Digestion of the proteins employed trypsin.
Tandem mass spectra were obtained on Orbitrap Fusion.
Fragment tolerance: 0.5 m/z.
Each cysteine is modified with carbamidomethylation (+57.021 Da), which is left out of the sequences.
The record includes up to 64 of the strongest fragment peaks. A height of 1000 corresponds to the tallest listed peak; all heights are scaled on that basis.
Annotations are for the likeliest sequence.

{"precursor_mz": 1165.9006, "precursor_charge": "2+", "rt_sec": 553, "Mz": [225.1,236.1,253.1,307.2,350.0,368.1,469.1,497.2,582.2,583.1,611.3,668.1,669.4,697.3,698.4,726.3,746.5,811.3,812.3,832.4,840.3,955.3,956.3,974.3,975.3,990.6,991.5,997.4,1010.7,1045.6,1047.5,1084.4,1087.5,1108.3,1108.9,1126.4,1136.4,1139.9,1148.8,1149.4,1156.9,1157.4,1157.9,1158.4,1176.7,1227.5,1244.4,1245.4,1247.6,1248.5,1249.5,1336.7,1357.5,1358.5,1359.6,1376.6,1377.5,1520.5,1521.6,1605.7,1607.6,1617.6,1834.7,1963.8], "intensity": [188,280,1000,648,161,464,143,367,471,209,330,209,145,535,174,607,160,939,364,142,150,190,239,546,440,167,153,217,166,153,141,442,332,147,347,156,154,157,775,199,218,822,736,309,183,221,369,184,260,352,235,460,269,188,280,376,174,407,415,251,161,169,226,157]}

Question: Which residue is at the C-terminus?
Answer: K, lysine.

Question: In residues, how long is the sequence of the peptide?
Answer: 18 residues.

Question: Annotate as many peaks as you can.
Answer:
y2: 307.2
y4: 582.2
y5: 697.3
y6: 811.3
y7: 974.3
y8: 1087.5
y9: 1247.6
y10: 1376.6
y11 2+: 746.5
y12: 1605.7
y14: 1834.7
y15: 1963.8
y17 2+: 1108.9
b2: 253.1
b3: 368.1
b4: 497.2
b5: 611.3
b6: 726.3
b7: 840.3
b8: 955.3
b9: 1084.4
b10: 1244.4
b11: 1357.5
b12: 1520.5
y7-H2O: 956.3
y10-NH3: 1359.6
b2-NH3: 236.1
b10-NH3: 1227.5
b13-NH3: 1617.6
a2: 225.1
a4: 469.1
p-H2O 2+: 1157.4
p-NH3 2+: 1157.9
y4 isotope: 583.1
y5 isotope: 698.4
y6 isotope: 812.3
b10 isotope: 1245.4
y10 isotope: 1377.5
b12 isotope: 1521.6

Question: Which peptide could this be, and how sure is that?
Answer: DHDENDNDECLYNDCDCK
Confidence: very high

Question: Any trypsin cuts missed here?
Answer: No, none.

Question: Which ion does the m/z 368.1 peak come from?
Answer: m/z 368.1, ion b3, the first 3 residues (DHD), charge 1+.

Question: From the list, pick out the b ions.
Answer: b2, b3, b4, b5, b6, b7, b8, b9, b10, b11 and b12.

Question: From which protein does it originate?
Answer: Uncharacterized protein (Nmar_1445, A9A3S9), residues 128 to 145.